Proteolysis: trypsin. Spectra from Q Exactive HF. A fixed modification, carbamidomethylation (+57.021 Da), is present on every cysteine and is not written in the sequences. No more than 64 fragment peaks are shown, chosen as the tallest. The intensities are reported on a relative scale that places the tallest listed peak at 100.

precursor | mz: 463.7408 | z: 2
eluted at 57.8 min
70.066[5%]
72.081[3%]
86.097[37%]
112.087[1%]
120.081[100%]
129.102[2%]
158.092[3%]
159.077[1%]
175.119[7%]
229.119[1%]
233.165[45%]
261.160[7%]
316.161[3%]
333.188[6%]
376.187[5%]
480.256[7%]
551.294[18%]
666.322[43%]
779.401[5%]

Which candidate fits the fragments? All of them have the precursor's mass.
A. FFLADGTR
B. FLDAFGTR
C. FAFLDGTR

Best fit: B

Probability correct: 99%
Assignments:
86.097 → Imm-L/I
112.087 → Imm-R-17
120.081 → Imm-F
158.092 → y(1)-17
159.077 → int(GT)
175.119 → y(1)
229.119 → int(LD)
233.165 → a(2)
261.160 → b(2)
316.161 → y(3)-17
333.188 → y(3)
376.187 → b(3)
480.256 → y(4)
551.294 → y(5)
666.322 → y(6)
779.401 → y(7)